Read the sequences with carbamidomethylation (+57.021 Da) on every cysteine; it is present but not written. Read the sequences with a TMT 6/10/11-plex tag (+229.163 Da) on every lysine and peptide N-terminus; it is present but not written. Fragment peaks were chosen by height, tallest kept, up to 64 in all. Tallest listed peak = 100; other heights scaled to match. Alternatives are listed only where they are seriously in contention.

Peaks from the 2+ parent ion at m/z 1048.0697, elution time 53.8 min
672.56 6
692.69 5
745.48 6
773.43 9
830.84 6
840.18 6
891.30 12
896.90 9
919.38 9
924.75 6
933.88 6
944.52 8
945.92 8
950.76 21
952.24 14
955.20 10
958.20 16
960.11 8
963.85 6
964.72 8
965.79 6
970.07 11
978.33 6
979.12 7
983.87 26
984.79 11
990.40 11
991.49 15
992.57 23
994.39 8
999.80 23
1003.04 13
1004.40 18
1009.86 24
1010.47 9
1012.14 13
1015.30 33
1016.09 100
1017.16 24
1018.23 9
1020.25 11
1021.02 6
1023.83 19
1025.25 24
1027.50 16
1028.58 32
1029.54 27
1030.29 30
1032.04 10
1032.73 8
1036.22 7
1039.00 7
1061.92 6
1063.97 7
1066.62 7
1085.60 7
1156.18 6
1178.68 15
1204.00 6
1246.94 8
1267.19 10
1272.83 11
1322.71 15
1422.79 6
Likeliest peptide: EM(ox)APVPGTTTTTTSVK
Est. probability: 60%
Measured neutral mass: 2094.125 Da
Fragment ions: 1028.58 [b8], 1322.71 [y11], 1010.47 [b8-H2O], 773.43 [b5], 745.48 [a5]

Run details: The biological source of the sample is Homo sapiens. Sample conditions: fraction: 17. Protease: trypsin. These are CID spectra acquired on Orbitrap Fusion Lumos. Fragment m/z values are accurate only to about 0.5.